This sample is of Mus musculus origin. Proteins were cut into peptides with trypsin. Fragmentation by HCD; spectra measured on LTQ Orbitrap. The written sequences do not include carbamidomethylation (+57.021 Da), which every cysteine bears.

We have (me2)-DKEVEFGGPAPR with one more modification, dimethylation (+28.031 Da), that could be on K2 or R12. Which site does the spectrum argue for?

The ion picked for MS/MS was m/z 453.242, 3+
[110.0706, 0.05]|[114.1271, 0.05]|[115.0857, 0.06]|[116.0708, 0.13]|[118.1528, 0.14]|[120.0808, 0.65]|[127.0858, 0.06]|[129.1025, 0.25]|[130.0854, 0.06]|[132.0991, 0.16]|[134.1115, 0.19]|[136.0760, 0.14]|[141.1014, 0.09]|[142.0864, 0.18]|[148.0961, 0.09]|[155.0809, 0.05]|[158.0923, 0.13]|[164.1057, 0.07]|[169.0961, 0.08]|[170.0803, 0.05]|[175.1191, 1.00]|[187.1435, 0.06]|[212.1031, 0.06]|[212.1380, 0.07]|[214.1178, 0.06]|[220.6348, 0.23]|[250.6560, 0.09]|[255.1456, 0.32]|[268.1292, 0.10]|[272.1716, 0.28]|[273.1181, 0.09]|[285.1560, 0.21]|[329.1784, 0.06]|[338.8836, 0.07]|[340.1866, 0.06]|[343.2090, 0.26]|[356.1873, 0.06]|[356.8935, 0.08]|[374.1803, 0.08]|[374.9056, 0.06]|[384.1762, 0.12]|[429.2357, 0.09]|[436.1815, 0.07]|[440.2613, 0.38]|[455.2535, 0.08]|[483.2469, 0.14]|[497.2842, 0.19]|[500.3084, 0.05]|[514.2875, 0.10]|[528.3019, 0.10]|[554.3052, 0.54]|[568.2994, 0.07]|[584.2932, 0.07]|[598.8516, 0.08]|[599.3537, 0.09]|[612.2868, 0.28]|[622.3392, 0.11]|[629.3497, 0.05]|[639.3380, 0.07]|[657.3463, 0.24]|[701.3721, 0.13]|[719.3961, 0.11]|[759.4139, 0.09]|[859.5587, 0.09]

y1 at 175.1191, y4 at 440.2613 and y6 at 554.3052 can be explained by K2 but not by R12. Result: site K2, (me2)-DK(me2)EVEFGGPAPR.

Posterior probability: 90%
What each peak is:
y1	175.1191
F immonium	120.0808
y6	554.3052
y4	440.2613
y2-17	255.1456
y2	272.1716
y3	343.2090
b5	657.3463
y4^2+	220.6348
y5	497.2842
b2-17^2+	142.0864
y7	701.3721
y1-17	158.0923
a1	116.0708
int. K(me2)EVE	514.2875
b4	528.3019
int. PA-28	141.1014
b3	429.2357
int. PA	169.0961
b5-18	639.3380
int. GGP	212.1031
int. GP-28	127.0858
b5^2+	329.1784
a4	500.3084
a5	629.3497
int. GP	155.0809